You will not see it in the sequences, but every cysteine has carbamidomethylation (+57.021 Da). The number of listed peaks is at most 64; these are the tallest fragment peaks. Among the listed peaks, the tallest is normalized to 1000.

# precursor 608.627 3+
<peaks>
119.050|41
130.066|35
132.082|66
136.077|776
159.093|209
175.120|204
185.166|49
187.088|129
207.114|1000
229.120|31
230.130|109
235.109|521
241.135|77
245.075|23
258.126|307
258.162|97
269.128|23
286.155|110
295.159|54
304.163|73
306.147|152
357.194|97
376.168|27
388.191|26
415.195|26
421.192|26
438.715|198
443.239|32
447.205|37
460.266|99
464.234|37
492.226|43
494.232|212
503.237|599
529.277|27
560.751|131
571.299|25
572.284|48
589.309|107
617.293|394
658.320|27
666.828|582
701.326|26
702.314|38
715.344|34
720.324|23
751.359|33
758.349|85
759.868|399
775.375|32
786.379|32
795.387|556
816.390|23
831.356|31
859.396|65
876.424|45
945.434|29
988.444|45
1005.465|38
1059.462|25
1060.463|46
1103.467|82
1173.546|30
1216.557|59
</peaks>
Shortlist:
- AYAWVLDETGEERER, probability 99%
Calculated mass: 1822.8486 Da
Share of listed intensity explained: 90%
Cleavages seen: 12 of 14
Species: Homo sapiens
Assignments: 136.077: imm Y; 159.093: imm W; 175.120: y1; 207.114: a2; 229.120: LD internal; 230.130: AW-CO internal; 235.109: b2; 258.126: AW internal; 286.155: y2-H2O; 295.159: y4 2+; 304.163: y2; 306.147: b3; 357.194: AWV internal; 388.191: y6 2+; 415.195: EER internal; 421.192: YAW internal; 438.715: y7 2+; 443.239: y3-NH3; 460.266: y3; 464.234: a4; 492.226: b4; 494.232: y8-H2O 2+; 503.237: y8 2+; 560.751: y9 2+; 571.299: y4-H2O; 572.284: y4-NH3; 589.309: y4; 617.293: y10 2+; 658.320: y11-NH3 2+; 666.828: y11 2+; 701.326: y5-NH3; 751.359: y12-NH3 2+; 758.349: y6-NH3; 759.868: y12 2+; 775.375: y6; 786.379: y13-H2O 2+; 795.387: y13 2+; 859.396: y7-NH3; 876.424: y7; 988.444: y8-NH3; 1005.465: y8; 1103.467: y9-NH3; 1216.557: y10-NH3

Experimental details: The material is from Homo sapiens. Fragmented using HCD.